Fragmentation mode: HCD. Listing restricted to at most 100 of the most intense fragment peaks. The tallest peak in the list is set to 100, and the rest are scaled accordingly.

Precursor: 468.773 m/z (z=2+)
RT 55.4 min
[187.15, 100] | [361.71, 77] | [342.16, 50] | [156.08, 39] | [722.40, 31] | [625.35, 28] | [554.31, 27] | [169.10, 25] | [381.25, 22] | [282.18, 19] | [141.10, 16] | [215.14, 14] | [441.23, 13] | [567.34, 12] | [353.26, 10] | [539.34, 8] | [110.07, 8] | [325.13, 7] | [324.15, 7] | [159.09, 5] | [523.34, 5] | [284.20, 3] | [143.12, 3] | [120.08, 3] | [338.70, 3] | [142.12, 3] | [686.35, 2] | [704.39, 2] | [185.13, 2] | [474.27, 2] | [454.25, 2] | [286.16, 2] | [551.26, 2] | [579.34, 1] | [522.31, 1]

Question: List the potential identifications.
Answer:
#1 TLPALVWH [0.99]

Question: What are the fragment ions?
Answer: a2 187.15; y6 2+ 361.71; y2 342.16; y1 156.08; y6 722.40; y5 625.35; y4 554.31; internal PA 169.10; internal PALV 381.25; internal LPA 282.18; internal PA-CO 141.10; b2 215.14; y3 441.23; internal PALVW 567.34; Imm-H 110.07; y2-H2O 324.15; Imm-W 159.09; a3 284.20; internal AL 185.13; internal VW 286.16